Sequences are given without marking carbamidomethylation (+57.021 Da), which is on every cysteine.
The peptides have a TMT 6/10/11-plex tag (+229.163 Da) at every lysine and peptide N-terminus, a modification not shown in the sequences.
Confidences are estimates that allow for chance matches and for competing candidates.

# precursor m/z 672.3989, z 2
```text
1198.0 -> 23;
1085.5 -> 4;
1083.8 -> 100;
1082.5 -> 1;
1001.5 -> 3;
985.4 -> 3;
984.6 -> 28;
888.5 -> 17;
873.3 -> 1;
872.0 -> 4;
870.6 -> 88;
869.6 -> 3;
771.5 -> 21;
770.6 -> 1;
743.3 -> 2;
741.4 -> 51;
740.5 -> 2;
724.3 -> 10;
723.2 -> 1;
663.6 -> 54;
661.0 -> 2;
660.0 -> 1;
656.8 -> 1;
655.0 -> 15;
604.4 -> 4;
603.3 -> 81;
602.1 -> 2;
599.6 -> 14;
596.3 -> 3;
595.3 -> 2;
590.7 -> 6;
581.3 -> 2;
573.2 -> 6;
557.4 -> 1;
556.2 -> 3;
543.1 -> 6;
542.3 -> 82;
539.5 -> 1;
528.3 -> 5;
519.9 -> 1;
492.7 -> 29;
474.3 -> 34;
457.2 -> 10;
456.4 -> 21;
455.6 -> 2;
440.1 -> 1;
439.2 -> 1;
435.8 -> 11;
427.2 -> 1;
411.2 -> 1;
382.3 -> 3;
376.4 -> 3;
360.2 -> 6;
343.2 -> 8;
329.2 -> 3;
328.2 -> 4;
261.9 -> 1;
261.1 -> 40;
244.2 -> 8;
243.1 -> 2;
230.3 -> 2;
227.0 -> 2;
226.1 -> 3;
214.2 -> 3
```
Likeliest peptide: LLFPAVNVNQ, probability 0.99
Mods: only the fixed ones
Monoisotopic mass: 1342.7812 Da
Species: Paratrimastix pyriformis
Termini: one end was not made by the enzyme
Order taken from the database: P4-A5, N9-Q10
Matched peaks: {"y2-H2O": 243.1, "y2-NH3": 244.2, "y2": 261.1, "b1": 343.2, "y3": 360.2, "b2": 456.4, "y4": 474.3, "y5-NH3": 556.2, "y5": 573.2, "b3": 603.3, "b3 isotope": 604.4, "prec-H2O++": 663.6, "y7-NH3": 724.3, "y7": 741.4, "b5": 771.5, "b6": 870.6, "y8": 888.5, "b7 or y9-NH3": 984.6, "y9": 1001.5, "b8": 1083.8}

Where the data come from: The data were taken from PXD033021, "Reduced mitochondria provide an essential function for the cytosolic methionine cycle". Biological source: Paratrimastix pyriformis. Recorded for this sample: material: cells; tmt channels: differential centrifugation subcellular fractions (LOPIT). Cleavage enzyme: trypsin. Setup: Orbitrap Fusion, CID. Fragment masses are of low resolution, good to about 0.5 m/z.